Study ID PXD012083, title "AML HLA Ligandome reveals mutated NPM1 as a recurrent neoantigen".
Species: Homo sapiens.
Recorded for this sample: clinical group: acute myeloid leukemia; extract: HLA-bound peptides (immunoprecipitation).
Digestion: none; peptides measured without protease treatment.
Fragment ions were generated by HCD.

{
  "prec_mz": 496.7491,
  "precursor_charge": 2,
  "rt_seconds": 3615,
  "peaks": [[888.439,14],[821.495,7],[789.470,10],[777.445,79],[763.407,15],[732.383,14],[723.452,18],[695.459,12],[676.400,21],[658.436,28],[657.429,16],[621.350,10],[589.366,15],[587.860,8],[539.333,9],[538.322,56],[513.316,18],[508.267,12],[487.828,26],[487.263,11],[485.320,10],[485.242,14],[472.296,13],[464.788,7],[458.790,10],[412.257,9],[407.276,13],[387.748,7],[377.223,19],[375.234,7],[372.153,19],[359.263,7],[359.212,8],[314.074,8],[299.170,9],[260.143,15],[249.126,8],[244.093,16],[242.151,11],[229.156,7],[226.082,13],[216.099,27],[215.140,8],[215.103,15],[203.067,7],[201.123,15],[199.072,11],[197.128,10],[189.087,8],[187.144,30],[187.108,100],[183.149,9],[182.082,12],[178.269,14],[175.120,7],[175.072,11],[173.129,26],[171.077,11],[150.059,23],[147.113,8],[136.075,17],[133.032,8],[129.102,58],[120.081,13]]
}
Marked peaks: y1 150.059; a2 216.099; b2-H2O 226.082; b2 244.093; y2 249.126; y3-H2O 359.212; b3 372.153; y3 377.223; b4 485.242; y4 508.267; y5 621.350; y6-NH3 732.383
Peptide call: NEQLMKVM
Assignment confidence: firm, 99%
Molecular formula: C41H73N11O13S2 | Precursor mass error: +0.6 ppm | Matched intensity: 17% | Bond coverage: 6 of 7 | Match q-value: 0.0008 | From protein: Centromere protein F (CENPF, P49454) | Residues: 1153-1160 | Taxon: Homo sapiens | Order not shown by the fragments: N1-E2